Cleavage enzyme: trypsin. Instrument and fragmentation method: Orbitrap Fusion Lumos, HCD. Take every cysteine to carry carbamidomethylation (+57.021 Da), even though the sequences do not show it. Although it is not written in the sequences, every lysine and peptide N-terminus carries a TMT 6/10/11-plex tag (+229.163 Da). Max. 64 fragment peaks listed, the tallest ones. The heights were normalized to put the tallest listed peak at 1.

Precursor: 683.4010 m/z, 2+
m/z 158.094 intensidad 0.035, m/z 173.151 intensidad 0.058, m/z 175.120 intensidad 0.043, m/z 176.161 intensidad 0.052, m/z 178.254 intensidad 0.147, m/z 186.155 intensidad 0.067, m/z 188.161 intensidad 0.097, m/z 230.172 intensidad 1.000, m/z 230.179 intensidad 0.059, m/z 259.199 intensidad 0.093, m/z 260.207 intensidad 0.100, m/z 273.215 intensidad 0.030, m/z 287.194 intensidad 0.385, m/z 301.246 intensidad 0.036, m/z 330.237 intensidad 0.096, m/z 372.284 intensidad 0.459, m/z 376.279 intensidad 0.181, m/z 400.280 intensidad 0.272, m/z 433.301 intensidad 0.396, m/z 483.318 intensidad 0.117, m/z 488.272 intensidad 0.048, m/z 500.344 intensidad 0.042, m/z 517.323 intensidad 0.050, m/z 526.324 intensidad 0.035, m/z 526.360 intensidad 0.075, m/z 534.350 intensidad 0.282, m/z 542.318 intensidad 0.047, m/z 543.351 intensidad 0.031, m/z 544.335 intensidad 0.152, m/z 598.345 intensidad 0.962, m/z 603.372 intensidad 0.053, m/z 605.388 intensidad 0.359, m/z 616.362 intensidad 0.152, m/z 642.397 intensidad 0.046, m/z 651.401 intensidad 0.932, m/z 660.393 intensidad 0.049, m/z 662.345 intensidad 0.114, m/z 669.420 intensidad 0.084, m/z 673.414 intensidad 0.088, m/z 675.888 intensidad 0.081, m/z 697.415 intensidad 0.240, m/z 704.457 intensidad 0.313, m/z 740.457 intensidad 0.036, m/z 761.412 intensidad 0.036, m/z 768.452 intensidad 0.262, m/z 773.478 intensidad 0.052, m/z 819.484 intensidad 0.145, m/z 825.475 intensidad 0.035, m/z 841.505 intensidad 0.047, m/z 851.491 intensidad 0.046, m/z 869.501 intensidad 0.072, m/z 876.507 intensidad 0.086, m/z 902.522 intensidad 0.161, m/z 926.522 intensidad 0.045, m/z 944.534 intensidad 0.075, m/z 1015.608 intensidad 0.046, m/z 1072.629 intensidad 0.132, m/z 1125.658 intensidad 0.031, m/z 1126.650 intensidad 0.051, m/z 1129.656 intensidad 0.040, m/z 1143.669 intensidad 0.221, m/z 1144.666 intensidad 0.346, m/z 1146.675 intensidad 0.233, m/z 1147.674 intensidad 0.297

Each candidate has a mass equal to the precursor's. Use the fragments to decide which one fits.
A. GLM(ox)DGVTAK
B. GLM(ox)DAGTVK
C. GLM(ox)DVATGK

C; GLM(ox)DVATGK. The counts of b and y ions that match are 6 for A, 6 for B and 10 for C.

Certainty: 99%
Marked peaks: tag ion at 230.17, a1 at 259.20, b1 at 287.19, a2 at 372.28, y1 at 376.28, b2 at 400.28, y2 at 433.30, b3-CH4SO at 483.32, y3-NH3 at 517.32, y3 at 534.35, b4-CH4SO at 598.35, y4 at 605.39, precursor-CH4SO^2 at 651.40, b4 at 662.35, b5-CH4SO at 697.42, y5 at 704.46, b5 at 761.41, b6-CH4SO at 768.45, y6 at 819.48, b7-CH4SO at 869.50, y7-CH4SO at 902.52, b8-CH4SO at 926.52, y8-CH4SO at 1015.61